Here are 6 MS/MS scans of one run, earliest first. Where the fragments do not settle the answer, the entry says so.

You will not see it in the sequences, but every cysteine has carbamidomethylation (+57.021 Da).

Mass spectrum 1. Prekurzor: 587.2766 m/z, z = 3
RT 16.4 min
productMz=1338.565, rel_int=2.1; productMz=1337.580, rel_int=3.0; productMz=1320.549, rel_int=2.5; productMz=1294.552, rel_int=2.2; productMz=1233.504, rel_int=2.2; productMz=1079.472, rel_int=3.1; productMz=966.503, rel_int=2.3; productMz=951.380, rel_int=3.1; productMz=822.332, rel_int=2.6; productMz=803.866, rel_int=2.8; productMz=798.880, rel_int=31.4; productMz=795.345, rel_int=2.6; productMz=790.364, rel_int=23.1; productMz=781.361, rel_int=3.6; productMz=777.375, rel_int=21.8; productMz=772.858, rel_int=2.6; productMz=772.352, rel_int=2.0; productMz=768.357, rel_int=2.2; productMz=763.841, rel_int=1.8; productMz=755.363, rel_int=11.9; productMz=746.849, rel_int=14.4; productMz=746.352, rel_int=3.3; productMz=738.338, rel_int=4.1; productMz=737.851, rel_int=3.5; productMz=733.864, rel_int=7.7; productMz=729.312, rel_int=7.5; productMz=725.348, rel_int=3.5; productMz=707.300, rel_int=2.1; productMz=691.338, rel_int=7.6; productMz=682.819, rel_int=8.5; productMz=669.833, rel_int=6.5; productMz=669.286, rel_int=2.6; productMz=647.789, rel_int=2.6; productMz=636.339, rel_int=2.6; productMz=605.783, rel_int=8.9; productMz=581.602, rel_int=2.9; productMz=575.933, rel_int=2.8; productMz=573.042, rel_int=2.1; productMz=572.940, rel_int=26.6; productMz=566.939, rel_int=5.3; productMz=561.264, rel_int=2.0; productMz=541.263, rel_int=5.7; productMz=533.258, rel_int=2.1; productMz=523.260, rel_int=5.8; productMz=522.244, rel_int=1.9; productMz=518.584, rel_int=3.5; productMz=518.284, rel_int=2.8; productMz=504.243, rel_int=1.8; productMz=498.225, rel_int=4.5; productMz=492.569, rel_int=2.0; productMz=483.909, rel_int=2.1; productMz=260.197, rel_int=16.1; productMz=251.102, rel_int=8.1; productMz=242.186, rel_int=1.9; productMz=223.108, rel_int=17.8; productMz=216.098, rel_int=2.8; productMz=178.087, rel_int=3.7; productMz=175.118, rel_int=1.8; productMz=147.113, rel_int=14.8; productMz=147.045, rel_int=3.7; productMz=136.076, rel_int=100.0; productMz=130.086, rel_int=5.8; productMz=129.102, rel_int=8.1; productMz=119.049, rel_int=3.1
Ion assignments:
- 129.102: y1-H2O
- 130.086: y1-NH3
- 136.076: immonium Y
- 147.113: y1
- 216.098: internal-SQ
- 223.108: a2
- 242.186: y2-H2O
- 251.102: b2
- 260.197: y2
- 518.284: y4
- 541.263: y8++
- 581.602: prec-NH3+++
- 605.783: y9++
- 682.819: y10-NH3++
- 691.338: y10++
- 746.352: y11-H2O++
- 746.849: y11-NH3++
- 755.363: y11++
- 790.364: y12-NH3++
- 798.880: y12++
Interpretation: YSQK[Carbamyl]EDRYEEEIK
Conf.: 90%
Calculated mass: 1758.8061 Da; Intensity explained: 62%; Cleavages seen: 8 of 12; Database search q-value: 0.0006

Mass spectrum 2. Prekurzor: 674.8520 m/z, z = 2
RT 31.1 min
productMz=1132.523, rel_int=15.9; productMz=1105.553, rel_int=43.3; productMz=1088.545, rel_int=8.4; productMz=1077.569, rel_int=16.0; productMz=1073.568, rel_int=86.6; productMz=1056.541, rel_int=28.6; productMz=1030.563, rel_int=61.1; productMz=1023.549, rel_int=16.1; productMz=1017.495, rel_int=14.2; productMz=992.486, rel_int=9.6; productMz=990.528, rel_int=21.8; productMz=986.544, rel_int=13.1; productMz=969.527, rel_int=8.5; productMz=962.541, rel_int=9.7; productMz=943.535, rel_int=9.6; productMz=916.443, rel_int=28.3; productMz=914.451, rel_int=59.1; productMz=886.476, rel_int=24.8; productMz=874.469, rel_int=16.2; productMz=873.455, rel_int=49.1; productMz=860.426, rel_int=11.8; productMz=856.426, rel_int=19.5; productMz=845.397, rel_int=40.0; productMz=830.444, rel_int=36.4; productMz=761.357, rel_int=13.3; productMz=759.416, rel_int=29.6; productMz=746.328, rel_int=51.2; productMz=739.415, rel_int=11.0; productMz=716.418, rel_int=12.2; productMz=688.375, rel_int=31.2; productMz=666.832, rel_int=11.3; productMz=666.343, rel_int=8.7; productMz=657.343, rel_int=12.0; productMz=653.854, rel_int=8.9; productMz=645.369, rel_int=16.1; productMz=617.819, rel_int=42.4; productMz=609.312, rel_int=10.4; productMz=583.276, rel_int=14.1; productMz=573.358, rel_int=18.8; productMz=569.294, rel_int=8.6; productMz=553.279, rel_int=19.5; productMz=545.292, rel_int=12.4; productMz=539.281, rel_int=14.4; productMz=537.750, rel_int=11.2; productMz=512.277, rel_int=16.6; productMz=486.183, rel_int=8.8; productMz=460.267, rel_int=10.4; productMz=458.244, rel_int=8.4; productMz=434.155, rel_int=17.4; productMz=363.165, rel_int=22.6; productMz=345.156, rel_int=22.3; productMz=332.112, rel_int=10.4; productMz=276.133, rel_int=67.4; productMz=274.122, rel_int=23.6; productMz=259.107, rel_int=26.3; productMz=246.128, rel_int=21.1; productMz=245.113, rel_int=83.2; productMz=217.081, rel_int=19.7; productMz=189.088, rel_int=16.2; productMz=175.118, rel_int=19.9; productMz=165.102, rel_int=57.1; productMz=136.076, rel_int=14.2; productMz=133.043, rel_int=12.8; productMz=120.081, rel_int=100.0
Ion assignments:
- 120.081: immonium F
- 175.118: y1
- 259.107: b2-NH3
- 276.133: b2
- 345.156: b3-H2O
- 363.165: b3
- 458.244: b4-H2O
- 460.267: y3
- 573.358: y4
- 666.343: prec-NH3++
- 688.375: y5
- 759.416: y6
- 856.426: y7-NH3
- 873.455: y7
- 969.527: y8-NH3
- 986.544: y8
- 1056.541: y9-NH3
- 1073.568: y9
Interpretation: FQSLNADINK[Carbamyl]R
Conf.: 90%
Calculated mass: 1347.6895 Da; Intensity explained: 36%; Cleavages seen: 8 of 10; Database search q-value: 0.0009

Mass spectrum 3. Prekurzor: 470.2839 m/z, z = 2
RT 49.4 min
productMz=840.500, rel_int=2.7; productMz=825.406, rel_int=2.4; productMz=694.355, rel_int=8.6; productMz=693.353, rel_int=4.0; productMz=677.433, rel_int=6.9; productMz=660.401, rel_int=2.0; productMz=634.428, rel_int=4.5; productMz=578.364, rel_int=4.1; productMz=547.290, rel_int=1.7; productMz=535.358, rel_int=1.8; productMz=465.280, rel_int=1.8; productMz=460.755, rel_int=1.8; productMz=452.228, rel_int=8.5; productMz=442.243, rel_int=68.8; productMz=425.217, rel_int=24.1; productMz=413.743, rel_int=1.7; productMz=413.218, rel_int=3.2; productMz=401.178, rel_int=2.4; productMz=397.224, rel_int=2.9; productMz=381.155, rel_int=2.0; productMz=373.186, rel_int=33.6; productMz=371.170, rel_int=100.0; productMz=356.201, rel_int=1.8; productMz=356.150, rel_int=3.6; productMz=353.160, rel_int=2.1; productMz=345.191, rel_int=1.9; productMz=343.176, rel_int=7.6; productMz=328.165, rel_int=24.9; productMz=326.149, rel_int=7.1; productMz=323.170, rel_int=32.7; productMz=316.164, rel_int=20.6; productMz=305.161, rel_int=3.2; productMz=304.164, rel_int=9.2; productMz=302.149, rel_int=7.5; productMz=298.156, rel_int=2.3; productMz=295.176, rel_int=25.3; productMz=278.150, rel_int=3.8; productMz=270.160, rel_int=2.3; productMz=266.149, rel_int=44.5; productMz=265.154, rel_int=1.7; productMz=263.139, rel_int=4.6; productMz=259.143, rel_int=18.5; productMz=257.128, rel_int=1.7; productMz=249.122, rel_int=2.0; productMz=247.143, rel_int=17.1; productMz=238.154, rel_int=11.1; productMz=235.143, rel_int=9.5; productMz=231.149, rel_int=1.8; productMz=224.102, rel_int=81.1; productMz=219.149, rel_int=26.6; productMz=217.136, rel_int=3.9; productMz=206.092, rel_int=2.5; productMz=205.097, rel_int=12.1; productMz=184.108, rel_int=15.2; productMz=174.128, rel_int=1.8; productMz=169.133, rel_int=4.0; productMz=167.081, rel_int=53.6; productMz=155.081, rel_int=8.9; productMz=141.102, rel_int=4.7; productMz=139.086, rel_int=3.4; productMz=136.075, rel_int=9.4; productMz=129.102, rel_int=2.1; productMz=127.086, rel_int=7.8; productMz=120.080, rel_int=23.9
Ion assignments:
- 120.080: immonium F
- 129.102: y1-H2O
- 136.075: immonium Y
- 235.143: a2
- 263.139: b2
- 465.280: y3
- 578.364: y4
- 660.401: y5-NH3
- 677.433: y5
- 840.500: y6
Interpretation: VYVLK[Carbamyl]FK
Conf.: 35%

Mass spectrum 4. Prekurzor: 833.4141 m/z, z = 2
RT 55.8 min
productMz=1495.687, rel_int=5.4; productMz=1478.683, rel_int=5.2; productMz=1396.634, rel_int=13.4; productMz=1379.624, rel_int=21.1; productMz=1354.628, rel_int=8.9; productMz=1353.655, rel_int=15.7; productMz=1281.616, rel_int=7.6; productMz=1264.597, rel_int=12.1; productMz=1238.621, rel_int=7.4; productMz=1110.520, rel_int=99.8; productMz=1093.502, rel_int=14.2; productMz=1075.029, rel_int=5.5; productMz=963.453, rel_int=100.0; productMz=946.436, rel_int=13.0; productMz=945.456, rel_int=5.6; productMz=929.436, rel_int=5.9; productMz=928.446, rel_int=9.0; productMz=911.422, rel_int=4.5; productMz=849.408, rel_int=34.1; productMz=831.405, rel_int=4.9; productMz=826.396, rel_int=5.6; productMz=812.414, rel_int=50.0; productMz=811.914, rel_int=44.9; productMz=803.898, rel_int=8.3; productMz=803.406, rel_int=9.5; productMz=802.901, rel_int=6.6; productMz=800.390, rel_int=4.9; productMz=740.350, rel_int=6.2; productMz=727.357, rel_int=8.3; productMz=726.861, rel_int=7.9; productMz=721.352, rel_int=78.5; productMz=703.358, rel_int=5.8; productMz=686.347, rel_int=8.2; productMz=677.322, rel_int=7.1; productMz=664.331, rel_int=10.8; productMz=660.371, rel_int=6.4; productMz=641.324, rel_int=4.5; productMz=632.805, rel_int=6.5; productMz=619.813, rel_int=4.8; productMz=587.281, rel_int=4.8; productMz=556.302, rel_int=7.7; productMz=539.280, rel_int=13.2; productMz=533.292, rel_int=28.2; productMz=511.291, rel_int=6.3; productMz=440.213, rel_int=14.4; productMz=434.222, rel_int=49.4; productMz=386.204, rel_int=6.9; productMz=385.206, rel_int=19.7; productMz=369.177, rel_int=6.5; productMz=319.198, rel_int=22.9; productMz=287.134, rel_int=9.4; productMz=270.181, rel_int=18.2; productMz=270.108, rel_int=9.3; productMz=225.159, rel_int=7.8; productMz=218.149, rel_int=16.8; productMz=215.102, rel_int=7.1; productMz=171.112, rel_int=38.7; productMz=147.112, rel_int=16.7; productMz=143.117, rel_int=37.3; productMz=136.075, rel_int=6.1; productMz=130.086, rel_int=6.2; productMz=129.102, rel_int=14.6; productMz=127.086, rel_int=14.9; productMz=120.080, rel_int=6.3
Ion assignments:
- 120.080: immonium F
- 129.102: y1-H2O
- 130.086: y1-NH3
- 143.117: a2
- 147.112: y1
- 171.112: b2
- 215.102: internal-VD
- 218.149: y2
- 270.181: b3
- 287.134: internal-DK[Carbamyl]
- 319.198: y3
- 385.206: b4
- 386.204: internal-VDK[Carbamyl]
- 434.222: y4
- 533.292: y5
- 539.280: b5-NH3
- 556.302: b5
- 632.805: y11-NH3++
- 664.331: y6
- 686.347: b6-NH3
- 721.352: y7
- 800.390: b7-NH3
- 831.405: y8-H2O
- 849.408: y8
- 928.446: b8-NH3
- 946.436: y9-NH3
- 963.453: y9
- 1093.502: y10-NH3
- 1110.520: y10
- 1264.597: y11-NH3
- 1281.616: y11
- 1379.624: y12-NH3
- 1396.634: y12
- 1478.683: y13-NH3
Interpretation: GLVDK[Carbamyl]FNQGMVDTAK
Conf.: 90%
Calculated mass: 1664.8192 Da; Intensity explained: 71%; Cleavages seen: 13 of 14; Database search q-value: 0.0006

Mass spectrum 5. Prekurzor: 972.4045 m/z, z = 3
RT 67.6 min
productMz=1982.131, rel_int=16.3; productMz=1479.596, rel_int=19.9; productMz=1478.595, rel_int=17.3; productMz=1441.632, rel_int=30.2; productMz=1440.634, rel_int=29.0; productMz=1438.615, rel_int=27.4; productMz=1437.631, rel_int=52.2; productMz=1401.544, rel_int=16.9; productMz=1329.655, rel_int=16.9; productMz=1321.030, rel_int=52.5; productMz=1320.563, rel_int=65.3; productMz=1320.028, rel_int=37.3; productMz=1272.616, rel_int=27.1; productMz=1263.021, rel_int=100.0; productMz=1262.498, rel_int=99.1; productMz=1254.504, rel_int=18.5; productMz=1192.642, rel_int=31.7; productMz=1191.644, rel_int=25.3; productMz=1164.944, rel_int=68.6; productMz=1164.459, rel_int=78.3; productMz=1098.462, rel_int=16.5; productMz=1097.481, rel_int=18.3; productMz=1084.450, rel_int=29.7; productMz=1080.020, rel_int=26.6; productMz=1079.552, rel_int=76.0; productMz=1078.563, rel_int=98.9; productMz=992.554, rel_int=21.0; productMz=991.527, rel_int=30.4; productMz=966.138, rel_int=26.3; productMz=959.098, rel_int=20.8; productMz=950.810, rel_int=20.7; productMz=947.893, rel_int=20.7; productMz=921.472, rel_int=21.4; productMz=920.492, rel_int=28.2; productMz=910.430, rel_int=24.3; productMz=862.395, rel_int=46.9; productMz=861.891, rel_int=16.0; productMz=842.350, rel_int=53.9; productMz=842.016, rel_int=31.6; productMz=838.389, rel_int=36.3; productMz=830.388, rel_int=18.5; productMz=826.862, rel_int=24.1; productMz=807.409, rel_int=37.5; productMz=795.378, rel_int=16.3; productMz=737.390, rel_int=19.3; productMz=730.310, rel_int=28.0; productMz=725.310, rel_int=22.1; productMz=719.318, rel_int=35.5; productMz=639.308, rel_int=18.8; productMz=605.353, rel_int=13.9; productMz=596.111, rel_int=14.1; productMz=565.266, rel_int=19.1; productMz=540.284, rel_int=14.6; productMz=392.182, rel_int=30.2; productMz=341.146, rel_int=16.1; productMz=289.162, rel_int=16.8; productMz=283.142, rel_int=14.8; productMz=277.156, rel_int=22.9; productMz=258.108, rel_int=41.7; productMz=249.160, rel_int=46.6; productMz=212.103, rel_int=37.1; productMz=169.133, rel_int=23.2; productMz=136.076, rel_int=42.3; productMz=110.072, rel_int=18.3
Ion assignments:
- 136.076: immonium Y
- 249.160: a2
- 277.156: b2
- 283.142: y4++
- 289.162: y2
- 341.146: internal-PNE
- 392.182: b3
- 565.266: y4
- 719.318: y11++
- 725.310: y5
- 730.310: b6-H2O
- 838.389: y6
- 842.016: y21+++
- 842.350: y13-H2O++
- 1084.450: y18++
- 1097.481: y8
- 1164.459: y19++
- 1262.498: y21++
- 1320.028: y22++
- 1401.544: y23++
- 1437.631: y11
- 1478.595: b13
- 1479.596: b13 isotope
Interpretation: IYDPVCGTDGNTYPNECVLCFENR + a sodium ion in place of a proton (+21.982 Da) (site open)
Conf.: 40%

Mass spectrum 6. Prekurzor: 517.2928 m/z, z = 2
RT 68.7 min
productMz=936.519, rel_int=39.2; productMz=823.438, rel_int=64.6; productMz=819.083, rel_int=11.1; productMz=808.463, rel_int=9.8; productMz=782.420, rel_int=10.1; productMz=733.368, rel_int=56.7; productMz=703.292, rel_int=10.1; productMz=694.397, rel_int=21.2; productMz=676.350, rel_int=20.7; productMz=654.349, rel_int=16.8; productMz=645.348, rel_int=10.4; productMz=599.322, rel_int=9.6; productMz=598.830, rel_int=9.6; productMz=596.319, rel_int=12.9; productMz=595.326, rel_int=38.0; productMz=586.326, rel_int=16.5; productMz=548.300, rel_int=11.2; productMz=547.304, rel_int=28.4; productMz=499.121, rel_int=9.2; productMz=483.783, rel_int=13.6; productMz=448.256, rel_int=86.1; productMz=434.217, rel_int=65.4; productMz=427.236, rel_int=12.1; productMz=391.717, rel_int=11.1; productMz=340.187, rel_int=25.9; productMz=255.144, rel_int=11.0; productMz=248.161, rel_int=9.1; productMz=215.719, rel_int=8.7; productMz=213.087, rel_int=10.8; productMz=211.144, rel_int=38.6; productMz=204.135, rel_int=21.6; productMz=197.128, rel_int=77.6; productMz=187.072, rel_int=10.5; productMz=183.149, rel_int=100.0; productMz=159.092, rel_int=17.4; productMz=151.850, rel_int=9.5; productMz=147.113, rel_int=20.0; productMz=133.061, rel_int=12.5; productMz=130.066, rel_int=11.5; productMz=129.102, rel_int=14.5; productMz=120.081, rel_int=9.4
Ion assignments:
- 120.081: immonium F
- 129.102: y1-H2O
- 147.113: y1
- 183.149: a2
- 204.135: y2
- 211.144: b2
- 340.187: b3
- 448.256: y4
- 586.326: b5
- 595.326: y5
- 694.397: y6
- 823.438: y7
- 936.519: y8
Interpretation: PLEVFPFGK
Conf.: 99%
Calculated mass: 1032.5644 Da; Intensity explained: 49%; Cleavages seen: 7 of 8; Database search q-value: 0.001

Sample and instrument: The specimen is from Homo sapiens. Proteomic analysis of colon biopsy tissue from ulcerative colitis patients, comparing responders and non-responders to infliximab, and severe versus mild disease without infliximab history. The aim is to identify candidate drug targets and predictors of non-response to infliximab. The peptides come from proteins digested with trypsin. Fragmentation by HCD; spectra measured on Orbitrap Exploris 480.